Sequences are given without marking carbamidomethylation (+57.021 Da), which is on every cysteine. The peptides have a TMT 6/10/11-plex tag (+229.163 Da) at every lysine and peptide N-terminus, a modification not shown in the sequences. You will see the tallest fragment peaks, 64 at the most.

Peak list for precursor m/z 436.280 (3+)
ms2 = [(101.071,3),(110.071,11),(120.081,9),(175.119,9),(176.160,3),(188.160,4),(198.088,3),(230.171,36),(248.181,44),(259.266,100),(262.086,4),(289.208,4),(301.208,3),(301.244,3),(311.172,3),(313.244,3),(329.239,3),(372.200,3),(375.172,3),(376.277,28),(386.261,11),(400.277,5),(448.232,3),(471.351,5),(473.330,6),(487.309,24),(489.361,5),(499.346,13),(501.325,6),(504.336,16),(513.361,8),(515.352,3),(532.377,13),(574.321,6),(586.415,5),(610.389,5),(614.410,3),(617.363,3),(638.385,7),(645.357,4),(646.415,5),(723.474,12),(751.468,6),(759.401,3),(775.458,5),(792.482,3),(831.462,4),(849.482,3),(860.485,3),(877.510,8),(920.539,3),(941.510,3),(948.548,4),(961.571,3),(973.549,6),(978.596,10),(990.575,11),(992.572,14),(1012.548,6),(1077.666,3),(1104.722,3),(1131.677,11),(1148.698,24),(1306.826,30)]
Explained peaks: y1 +R 175.12; y2 +K 532.38; y6 978.60; b1 +V 329.24; b2 +G 386.26; b3 +L 499.35; b4 +F 646.42; b5 +E 775.46; y2-17 515.35; y6-17 961.57; a1 301.24; a3 471.35; prec 1306.83; F immonium 120.08; intact tag 230.17
Hits:
* VGLFEKR | high
Mods: only the fixed ones
Elemental formula: C55[13C]8H105N13[15N]2O14
Calculated mass: 1305.8175 Da
Intensity explained: 26%
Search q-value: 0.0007
Protein match: Arginine transport ATP-binding protein ArtM (artM, P54537)
Precursor neutral mass: 1305.818 Da

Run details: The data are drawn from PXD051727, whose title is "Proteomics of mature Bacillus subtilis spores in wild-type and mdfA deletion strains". The material is from Bacillus subtilis PY79. Experimental condition: strain: PY79; material: mature spores; extract: high pH reversed-phase peptide fraction; fraction: 7. Proteolysis was carried out with trypsin. Analysis was carried out on Orbitrap Fusion.